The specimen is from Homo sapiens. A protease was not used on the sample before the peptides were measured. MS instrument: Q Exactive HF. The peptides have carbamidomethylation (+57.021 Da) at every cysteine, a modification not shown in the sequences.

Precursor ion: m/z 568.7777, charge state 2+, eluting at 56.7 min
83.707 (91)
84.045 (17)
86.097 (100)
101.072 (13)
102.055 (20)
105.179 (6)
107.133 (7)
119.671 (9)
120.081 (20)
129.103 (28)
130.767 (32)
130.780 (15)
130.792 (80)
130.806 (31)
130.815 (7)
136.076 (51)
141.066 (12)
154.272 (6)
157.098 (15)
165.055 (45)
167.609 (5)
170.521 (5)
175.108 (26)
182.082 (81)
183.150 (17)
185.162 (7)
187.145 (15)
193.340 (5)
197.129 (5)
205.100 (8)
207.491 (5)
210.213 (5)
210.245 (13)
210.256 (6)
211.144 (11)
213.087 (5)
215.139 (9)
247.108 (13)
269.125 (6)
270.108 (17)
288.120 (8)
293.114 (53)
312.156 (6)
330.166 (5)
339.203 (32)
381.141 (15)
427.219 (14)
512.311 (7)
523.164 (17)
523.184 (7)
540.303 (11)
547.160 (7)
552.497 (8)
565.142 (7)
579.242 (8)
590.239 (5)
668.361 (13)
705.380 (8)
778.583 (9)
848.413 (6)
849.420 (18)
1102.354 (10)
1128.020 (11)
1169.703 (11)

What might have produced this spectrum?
{"LTDPIQGTEY": "secure"}

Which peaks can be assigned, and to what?
ion	m/z
immonium E-18	84.045
immonium L/I	86.097
immonium Q	101.072
immonium E	102.055
immonium Y	136.076
y1	182.082
a2	187.145
b2-18	197.129
b2	215.139
GTE-18 internal	270.108
GTE internal	288.120
y2-18	293.114
b3-18	312.156
b3	330.166
PIQ internal	339.203
b4	427.219
a5	512.311
b5	540.303
y5-18	579.242
b6	668.361

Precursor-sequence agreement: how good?
The theoretical value, m/z 568.7771, yields a relative error of +1.0 ppm.

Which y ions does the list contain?
y1.

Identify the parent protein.
Mucosa-associated lymphoid tissue lymphoma translocation protein 1 (MALT1, Q9UDY8), residues 560 to 569.

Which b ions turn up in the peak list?
b2, b3, b4, b5 and b6.